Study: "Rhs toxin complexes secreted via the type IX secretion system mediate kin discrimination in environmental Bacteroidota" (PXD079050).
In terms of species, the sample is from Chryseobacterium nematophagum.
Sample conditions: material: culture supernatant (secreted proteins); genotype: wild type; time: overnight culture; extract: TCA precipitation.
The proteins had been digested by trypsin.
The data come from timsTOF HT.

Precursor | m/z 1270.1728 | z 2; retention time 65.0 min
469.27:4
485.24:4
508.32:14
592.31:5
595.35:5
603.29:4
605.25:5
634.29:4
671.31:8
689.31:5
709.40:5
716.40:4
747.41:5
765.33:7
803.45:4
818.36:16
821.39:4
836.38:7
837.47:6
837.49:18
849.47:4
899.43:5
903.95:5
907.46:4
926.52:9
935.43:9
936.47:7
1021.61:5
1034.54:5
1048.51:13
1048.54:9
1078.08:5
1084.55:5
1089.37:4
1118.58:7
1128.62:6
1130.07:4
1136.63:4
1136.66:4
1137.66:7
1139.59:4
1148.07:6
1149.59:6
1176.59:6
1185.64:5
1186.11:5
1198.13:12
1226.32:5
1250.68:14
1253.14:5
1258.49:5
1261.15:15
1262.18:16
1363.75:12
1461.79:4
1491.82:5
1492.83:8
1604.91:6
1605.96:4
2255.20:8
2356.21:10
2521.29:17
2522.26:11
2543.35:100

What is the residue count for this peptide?
23 amino acid residues.

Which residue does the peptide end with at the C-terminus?
Lysine [K].

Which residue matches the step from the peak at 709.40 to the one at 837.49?
The gap equals 128.09 and corresponds to lysine (K), which has a residue mass of 128.09.

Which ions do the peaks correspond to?
- y7, 837.49
- b8-H2O, 818.36
- precursor-H2O²⁺, 1261.15
- y4, 508.32
- y11, 1250.68
- y12, 1363.75
- b9, 935.43
- b10, 1048.54
- b7-H2O, 671.31
- y20, 2255.20
- y13 13C, 1492.83
- b8, 836.38
- y14, 1604.91
- b11, 1176.59
- y9, 1021.61
- y6, 709.40
- y13, 1491.82
- b7, 689.31
- y5, 595.35
- b17-NH3²⁺, 907.46

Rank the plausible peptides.
AVNTSTDFVIQLDNAIKNSYVVK
Probability correct: 0.98

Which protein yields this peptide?
T9SS C-terminal target domain-containing protein (D1631_00675, A0A3M7TED3), residues 618 to 640; number of other genes with the same peptide: 1.

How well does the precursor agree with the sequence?
With a calculated m/z of 1270.1738, the error comes to -0.8 ppm.